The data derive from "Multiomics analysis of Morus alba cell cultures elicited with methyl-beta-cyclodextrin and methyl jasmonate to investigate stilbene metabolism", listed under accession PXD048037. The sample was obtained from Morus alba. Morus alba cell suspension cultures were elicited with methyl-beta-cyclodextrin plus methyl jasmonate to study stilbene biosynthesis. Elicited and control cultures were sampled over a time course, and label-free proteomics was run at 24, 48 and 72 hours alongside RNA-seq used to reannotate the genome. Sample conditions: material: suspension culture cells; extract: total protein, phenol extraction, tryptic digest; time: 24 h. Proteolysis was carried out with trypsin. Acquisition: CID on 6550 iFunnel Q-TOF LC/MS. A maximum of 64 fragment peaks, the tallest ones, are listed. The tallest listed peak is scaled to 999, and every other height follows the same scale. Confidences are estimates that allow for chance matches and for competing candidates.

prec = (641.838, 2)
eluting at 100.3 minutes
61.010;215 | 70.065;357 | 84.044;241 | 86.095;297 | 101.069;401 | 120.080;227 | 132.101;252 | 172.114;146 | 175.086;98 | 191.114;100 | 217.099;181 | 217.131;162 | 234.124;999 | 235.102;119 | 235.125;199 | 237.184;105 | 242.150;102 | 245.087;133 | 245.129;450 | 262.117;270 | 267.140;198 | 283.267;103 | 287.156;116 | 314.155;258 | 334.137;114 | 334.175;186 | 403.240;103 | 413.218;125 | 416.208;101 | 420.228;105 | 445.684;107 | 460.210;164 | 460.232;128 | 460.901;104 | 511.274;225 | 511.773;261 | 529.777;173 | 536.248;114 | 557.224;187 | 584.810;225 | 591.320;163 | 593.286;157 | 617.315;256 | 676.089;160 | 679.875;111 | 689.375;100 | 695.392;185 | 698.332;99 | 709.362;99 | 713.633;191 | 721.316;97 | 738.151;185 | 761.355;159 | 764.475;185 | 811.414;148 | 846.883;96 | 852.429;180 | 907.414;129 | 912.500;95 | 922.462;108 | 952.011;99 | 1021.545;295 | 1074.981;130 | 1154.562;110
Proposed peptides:
1. MLSVFNSPFQL - 50%
Labelled peaks:
y_1: 132.101
y_5: 591.320
y_7: 852.429
b_2: 245.129
y_2-H2O: 242.150
b_3-H2O: 314.155
b_4-H2O: 413.218
b_7-H2O: 761.355
SVF internal: 334.175
imm P: 70.065
imm Q-NH3: 84.044
imm L/I: 86.095
imm Q: 101.069
imm F: 120.080